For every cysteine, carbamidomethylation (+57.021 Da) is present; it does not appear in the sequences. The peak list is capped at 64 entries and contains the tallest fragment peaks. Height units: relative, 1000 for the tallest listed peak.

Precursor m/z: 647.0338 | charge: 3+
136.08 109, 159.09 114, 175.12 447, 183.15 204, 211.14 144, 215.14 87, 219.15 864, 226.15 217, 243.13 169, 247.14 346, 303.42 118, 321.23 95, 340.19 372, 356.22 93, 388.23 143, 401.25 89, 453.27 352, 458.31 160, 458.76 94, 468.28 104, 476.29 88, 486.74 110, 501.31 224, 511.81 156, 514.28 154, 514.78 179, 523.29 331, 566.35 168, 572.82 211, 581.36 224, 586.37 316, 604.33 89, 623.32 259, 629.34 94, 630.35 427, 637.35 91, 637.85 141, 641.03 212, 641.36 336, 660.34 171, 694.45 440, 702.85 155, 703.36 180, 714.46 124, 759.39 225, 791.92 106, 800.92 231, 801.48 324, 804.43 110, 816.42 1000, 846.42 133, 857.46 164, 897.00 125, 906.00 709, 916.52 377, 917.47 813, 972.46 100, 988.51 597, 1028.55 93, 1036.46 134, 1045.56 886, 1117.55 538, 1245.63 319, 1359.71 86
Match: KPLEIIKEATGEELNVR
ID confidence: firm
Mods: none
Formula: C85H147N23O28
Error: +0.5 ppm
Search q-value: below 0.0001
Protein's organism: Bacillus atrophaeus
Neutral mass: 1938.080 Da
Marked peaks:
  175.12 y1
  388.23 y3
  501.31 y4
  630.35 y5
  759.39 y6
  816.42 y7
  917.47 y8
  988.51 y9
  1117.55 y10
  1245.63 y11
  623.32 y11(2+)
  800.92 y14(2+)
  857.46 y15(2+)
  906.00 y16(2+)
  604.33 y16(3+)
  226.15 b2
  468.28 b4
  581.36 b5
  694.45 b6
  476.29 b8(2+)
  511.81 b9(2+)
  791.92 y14-H2O(2+)
  897.00 y16-H2O(2+)
  321.23 b3-H2O
  641.03 precursor-H2O(3+)
  641.36 precursor-NH3(3+)
  183.15 internal PL-CO
  211.14 internal PL
  215.14 internal LE-CO
  243.13 internal LE
  340.19 internal PLE
  356.22 internal LEI
  453.27 internal PLEI

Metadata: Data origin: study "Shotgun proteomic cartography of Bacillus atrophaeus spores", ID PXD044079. Sample: Bacillus atrophaeus ATCC 9372. Conditions of this sample: strain: ATCC 9372; material: spores; extract: SDS-PAGE single band, trypsin digest. Protease used: trypsin. Spectra were acquired on Q Exactive HF.